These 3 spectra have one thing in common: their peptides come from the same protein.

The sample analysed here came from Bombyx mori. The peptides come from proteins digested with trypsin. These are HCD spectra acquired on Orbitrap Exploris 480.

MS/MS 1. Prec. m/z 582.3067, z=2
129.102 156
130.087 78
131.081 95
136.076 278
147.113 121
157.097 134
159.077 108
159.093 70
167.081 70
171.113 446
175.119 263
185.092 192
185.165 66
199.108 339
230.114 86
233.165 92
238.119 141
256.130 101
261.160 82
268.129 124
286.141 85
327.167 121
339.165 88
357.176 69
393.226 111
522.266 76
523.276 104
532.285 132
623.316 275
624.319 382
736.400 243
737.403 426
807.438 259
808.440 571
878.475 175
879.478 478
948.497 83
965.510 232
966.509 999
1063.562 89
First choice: TPSAALTEAFR, confident, 99%
Explained peaks:
129.102 156 none
130.087 78 none
131.081 95 none
136.076 278 none
147.113 121 none
157.097 134 none
159.077 108 none
159.093 70 none
167.081 70 none
171.113 446 a2
175.119 263 y1
185.092 192 none
185.165 66 none
199.108 339 b2
230.114 86 int. SAA
233.165 92 none
238.119 141 int. PSA-H2O
256.130 101 int. PSA
261.160 82 none
268.129 124 b3-H2O
286.141 85 b3
327.167 121 int. PSAA
339.165 88 b4-H2O
357.176 69 b4
393.226 111 y3
522.266 76 y4
523.276 104 none
532.285 132 none
623.316 275 y5
624.319 382 none
736.400 243 y6
737.403 426 none
807.438 259 y7
808.440 571 none
878.475 175 y8
879.478 478 none
948.497 83 none
965.510 232 y9
966.509 999 none
1063.562 89 none

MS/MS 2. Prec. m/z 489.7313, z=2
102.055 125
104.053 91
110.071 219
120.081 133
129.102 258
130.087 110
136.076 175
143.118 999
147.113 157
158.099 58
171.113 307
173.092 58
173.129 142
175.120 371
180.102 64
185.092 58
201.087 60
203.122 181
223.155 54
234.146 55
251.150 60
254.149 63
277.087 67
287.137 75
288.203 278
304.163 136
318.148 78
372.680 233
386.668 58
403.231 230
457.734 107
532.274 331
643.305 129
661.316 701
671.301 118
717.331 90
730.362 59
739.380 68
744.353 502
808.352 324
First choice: GLM(ox)EEVER, confident, 99%
Explained peaks:
102.055 125 Imm-E
104.053 91 Imm-M
110.071 219 none
120.081 133 none
129.102 258 none
130.087 110 none
136.076 175 none
143.118 999 a2
147.113 157 none
158.099 58 none
171.113 307 b2
173.092 58 none
173.129 142 none
175.120 371 y1
180.102 64 none
185.092 58 none
201.087 60 none
203.122 181 none
223.155 54 none
234.146 55 none
251.150 60 none
254.149 63 b3-CH4SO
277.087 67 int. M(ox)E
287.137 75 y2-NH3
288.203 278 none
304.163 136 y2
318.148 78 b3
372.680 233 none
386.668 58 none
403.231 230 y3
457.734 107 parent-CH4SO++
532.274 331 y4
643.305 129 y5-H2O
661.316 701 y5
671.301 118 none
717.331 90 none
730.362 59 none
739.380 68 none
744.353 502 y6-CH4SO
808.352 324 y6

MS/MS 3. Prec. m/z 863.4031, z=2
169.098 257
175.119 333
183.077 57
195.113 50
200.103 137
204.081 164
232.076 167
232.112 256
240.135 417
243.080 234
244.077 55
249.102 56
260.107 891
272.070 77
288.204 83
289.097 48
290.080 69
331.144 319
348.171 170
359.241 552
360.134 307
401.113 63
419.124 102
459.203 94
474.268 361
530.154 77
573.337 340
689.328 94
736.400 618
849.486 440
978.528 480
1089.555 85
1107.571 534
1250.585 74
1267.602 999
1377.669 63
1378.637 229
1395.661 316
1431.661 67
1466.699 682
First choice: VC(cam)AQC(cam)EELYVDALR, confident, 99%
Explained peaks:
169.098 257 none
175.119 333 y1
183.077 57 none
195.113 50 none
200.103 137 int. AQ
204.081 164 int. C(cam)A-CO
232.076 167 int. C(cam)A
232.112 256 a2
240.135 417 none
243.080 234 none
244.077 55 none
249.102 56 none
260.107 891 b2
272.070 77 int. C(cam)E-H2O
288.204 83 y2
289.097 48 int. QC(cam)
290.080 69 int. C(cam)E
331.144 319 b3
348.171 170 none
359.241 552 y3
360.134 307 int. C(cam)AQ
401.113 63 int. C(cam)EE-H2O
419.124 102 int. C(cam)EE
459.203 94 b4
474.268 361 y4
530.154 77 none
573.337 340 y5
689.328 94 y11-H2O++
736.400 618 y6
849.486 440 y7
978.528 480 y8
1089.555 85 y9-H2O
1107.571 534 y9
1250.585 74 y10-NH3
1267.602 999 y10
1377.669 63 none
1378.637 229 y11-NH3
1395.661 316 y11
1431.661 67 none
1466.699 682 y12

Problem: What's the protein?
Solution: BRO1 domain-containing protein (A0A8R1WH06).

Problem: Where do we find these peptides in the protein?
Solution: VCAQCEELYVDALR (211-224), TPSAALTEAFR (477-487), GLMEEVER (551-558).

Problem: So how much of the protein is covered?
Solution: Together they cover 33 out of 825 residues (4%).